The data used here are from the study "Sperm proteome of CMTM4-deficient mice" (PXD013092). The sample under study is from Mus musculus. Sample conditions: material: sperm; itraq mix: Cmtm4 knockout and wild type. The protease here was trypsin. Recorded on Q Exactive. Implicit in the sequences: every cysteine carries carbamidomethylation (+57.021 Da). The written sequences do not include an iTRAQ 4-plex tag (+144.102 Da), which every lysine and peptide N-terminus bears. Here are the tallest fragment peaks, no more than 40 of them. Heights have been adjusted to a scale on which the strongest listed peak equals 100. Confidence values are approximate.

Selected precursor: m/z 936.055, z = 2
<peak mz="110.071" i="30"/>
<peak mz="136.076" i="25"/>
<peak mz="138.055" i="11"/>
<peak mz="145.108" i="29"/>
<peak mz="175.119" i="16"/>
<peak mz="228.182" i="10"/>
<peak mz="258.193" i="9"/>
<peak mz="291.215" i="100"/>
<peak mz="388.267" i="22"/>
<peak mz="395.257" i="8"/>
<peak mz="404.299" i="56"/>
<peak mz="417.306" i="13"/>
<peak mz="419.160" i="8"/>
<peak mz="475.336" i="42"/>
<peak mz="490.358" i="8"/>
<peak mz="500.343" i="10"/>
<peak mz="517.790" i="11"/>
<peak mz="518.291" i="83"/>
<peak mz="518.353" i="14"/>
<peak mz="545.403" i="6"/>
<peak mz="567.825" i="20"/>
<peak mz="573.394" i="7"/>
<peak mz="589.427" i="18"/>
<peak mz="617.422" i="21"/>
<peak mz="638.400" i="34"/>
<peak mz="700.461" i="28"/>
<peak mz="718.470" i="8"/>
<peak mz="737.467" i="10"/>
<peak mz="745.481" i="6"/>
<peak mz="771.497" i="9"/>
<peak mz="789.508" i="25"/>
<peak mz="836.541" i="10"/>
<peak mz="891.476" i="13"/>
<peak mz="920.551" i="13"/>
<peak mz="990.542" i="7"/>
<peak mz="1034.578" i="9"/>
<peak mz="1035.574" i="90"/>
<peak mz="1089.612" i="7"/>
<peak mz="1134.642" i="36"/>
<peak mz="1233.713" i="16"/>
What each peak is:
136.08	Imm-Y
145.11	intact tag
291.22	y1
404.30	y2
417.31	b1
419.16	TAMD internal
475.34	y3
490.36	a2
500.34	b2-H2O
518.29	b7 2+
518.35	b2
567.83	b8 2+
589.43	a3
617.42	b3
638.40	y4
700.46	b4-H2O
718.47	b4
737.47	y5
771.50	b5-H2O
789.51	b5
836.54	y6
920.55	b6
1035.57	b7
1134.64	b8
1233.71	b9
Match: KTVTAMDVVYALK
Estimated confidence: firm, 99%
Mods: only the fixed ones
Calculated mass: 1870.0963 Da
Intensity explained: 81%
Cleavages seen: 12 of 12
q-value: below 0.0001
Measured neutral mass: 1870.095 Da